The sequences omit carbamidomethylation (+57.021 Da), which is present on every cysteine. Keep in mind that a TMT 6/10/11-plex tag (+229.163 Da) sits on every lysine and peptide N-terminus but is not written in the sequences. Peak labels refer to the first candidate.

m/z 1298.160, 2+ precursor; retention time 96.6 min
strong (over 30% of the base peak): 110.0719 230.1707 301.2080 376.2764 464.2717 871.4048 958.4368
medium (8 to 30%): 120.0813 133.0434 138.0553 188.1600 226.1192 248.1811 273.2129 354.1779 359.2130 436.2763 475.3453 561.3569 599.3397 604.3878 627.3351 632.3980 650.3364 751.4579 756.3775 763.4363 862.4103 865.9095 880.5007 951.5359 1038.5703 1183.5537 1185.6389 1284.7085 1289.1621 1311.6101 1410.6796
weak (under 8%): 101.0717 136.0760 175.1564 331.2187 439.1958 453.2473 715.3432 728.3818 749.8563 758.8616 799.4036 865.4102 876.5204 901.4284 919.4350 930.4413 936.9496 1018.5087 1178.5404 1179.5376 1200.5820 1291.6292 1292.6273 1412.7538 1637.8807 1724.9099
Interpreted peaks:
intact tag: 230.1707
b5: 871.4048
y1: 376.2764
b1: 301.2080
b2: 464.2717
b6: 958.4368
y2: 475.3453
b4: 756.3775
y8: 1185.6389
y4: 751.4579
b3: 627.3351
a1: 273.2129
y7: 1038.5703
y3: 604.3878
PQQ internal: 354.1779
PQ internal: 226.1192
b9: 1311.6101
a2: 436.2763
y6: 951.5359
y5: 880.5007
b10: 1410.6796
parent-18(2+): 1289.1621
y9: 1284.7085
imm. F: 120.0813
b8: 1183.5537
a3: 599.3397
imm. Y: 136.0760
y12: 1637.8807
a6: 930.4413
a4: 728.3818
y13: 1724.9099
y10: 1412.7538
PQQV internal: 453.2473
imm. Q: 101.0717
First choice: AYYEDSPQQVFSAEFEVK [0.99]
Formula: C114[13C]8H177N23[15N]2O37
Calculated mass: 2594.2946 Da
Bonds covered: 16 of 17
Protein: Complement C3 (C3, Q2UVX4)
Protein positions: 207-224
Taxon: Bos taurus
Order not fixed by the main ion series: P7-Q8
Likely interfering peptide: EFGSPDGVCLHSVDAAFTCPGSSQLYIMAGQK, 3+, precursor 1296.63. Ions: y3 561.3569, y4 632.3980, b4 650.3364, y5 763.4363, y6 876.5204, b7 919.4350, b8 1018.5087, b9 1178.5404, b10 1291.6292

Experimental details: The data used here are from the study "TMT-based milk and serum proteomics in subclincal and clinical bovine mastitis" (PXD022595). Taxon: Bos taurus. Proteins were cut into peptides with trypsin. Acquired on Q Exactive.